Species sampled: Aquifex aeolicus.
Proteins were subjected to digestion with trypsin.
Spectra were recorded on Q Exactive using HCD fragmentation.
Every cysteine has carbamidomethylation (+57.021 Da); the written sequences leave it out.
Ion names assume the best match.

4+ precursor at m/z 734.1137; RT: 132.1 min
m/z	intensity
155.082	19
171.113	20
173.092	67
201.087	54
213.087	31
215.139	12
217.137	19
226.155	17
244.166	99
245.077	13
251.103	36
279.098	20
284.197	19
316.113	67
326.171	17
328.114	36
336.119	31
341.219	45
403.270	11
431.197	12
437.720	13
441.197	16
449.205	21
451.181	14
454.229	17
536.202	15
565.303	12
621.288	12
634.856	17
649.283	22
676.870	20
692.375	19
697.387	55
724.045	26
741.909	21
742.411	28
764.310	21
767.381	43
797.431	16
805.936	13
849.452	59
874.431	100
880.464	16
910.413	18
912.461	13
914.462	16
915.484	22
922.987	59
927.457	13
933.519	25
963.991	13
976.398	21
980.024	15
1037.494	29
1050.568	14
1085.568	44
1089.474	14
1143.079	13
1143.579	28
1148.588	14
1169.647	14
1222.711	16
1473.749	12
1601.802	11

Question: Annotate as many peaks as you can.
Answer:
- 244.166: y2
- 316.113: b3
- 173.092: a2
- 849.452: y16++
- 922.987: y17++
- 697.387: y7
- 201.087: b2
- 1085.568: y20++
- 251.103: int DY-CO
- 328.114: int DPD
- 336.119: int DYG
- 213.087: int DP
- 742.411: y14++ iso1
- 1143.579: y21++ iso1
- 724.045: y20+++
- 933.519: y9
- 649.283: b6
- 764.310: b7
- 976.398: b9
- 741.909: y14++
- 449.205: int DYGI
- 279.098: int DY
- 171.113: int GI
- 692.375: y13++
- 226.155: y2-H2O
- 326.171: int IDP
- 454.229: int PEGAV
- 634.856: y12++
- 441.197: int IDPD
- 914.462: y17-NH3++
- 797.431: y15-NH3++
- 536.202: b5
- 1089.474: b10
- 1169.647: y11
- 245.077: int ED
- 1143.079: y21++
- 805.936: y15++
- 621.288: a6

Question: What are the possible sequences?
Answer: AEDYGIDPDIFSQVDVHVHVPEGAVPK
Probability correct: 99%
Lower-ranked matches: n/a

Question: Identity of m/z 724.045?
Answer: Peak at m/z 724.045, assigned y20+++: the last 20 residues (PDIFSQVDVHVHVPEGAVPK), charge 3+.

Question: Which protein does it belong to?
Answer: Lon protease (lon, O66605), residues 662 to 688.

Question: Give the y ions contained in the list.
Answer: y2, y7, y9, y11, y12, y13, y14, y15, y16, y17, y20 and y21.

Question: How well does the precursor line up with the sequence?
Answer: Calculation gives m/z 734.1134, hence an error of +0.5 ppm.